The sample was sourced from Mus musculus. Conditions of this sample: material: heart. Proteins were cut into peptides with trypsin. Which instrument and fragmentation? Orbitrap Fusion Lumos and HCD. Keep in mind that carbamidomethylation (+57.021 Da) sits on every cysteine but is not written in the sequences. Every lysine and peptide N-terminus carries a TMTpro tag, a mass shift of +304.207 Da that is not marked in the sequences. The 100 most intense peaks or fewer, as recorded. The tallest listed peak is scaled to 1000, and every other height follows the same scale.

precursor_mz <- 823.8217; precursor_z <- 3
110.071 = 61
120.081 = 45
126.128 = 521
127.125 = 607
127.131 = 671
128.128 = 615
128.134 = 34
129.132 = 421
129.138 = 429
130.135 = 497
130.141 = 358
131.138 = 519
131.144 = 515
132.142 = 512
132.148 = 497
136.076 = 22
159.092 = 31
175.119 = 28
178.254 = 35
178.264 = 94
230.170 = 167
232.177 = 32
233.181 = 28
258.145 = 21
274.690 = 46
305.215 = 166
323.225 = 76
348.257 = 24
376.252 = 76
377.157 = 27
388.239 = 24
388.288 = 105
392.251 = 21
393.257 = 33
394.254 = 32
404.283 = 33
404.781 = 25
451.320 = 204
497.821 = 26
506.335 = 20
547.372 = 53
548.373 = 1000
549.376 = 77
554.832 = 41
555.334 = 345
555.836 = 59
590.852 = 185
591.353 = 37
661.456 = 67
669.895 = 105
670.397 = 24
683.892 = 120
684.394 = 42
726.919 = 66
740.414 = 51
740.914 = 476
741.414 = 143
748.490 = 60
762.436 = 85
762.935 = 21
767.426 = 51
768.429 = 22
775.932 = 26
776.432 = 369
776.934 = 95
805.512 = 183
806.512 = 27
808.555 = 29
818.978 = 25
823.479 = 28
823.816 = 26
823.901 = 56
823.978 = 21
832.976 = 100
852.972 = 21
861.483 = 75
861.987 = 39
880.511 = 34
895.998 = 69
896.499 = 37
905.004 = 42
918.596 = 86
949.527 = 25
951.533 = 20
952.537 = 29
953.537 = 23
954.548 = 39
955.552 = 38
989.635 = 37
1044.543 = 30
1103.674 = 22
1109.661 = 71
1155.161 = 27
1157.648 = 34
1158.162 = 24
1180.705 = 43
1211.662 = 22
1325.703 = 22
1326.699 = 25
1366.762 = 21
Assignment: AKWDAWNALGSLPK
Conf.: secure
Competing matches: nothing close
Modified residues: only the fixed ones; Error: +2.9 ppm; Matched intensity: 85%; Bonds covered: 13 of 13; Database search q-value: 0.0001; From protein: Enoyl-CoA delta isomerase 2 (Eci2, Q9WUR2); Location: 89-102; Stretches of unproven order: none
Fragment ions: {"126.128": "reporter", "127.125": "reporter", "127.131": "reporter", "128.128": "reporter", "128.134": "reporter", "129.132": "reporter", "129.138": "reporter", "130.135": "reporter", "130.141": "reporter", "131.138": "reporter", "131.144": "reporter", "132.142": "reporter", "132.148": "reporter", "159.092": "immonium W", "258.145": "internal LGS", "274.690": "y2^2", "305.215": "tag ion", "348.257": "a1", "376.252": "b1", "394.254": "y5-H2O^2", "451.320": "y1", "497.821": "b3^2", "548.373": "y2", "549.376": "y2 iso1", "555.334": "b4^2", "555.836": "b4^2 iso1", "590.852": "b5^2", "591.353": "b5^2 iso1", "661.456": "y3", "683.892": "b6^2", "684.394": "b6^2 iso1", "740.914": "b7^2", "741.414": "b7^2 iso1", "748.490": "y4", "767.426": "b8-H2O^2", "776.432": "b8^2", "776.934": "b8^2 iso1", "805.512": "y5", "806.512": "y5 iso1", "808.555": "b2", "823.816": "precursor^3", "832.976": "b9^2", "852.972": "b10-NH3^2", "861.483": "b10^2", "861.987": "b10^2 iso1", "895.998": "b11-H2O^2", "896.499": "b11-H2O^2 iso1", "905.004": "b11^2", "918.596": "y6", "952.537": "b12-H2O^2", "989.635": "y7", "1103.674": "y8", "1109.661": "b4", "1180.705": "b5"}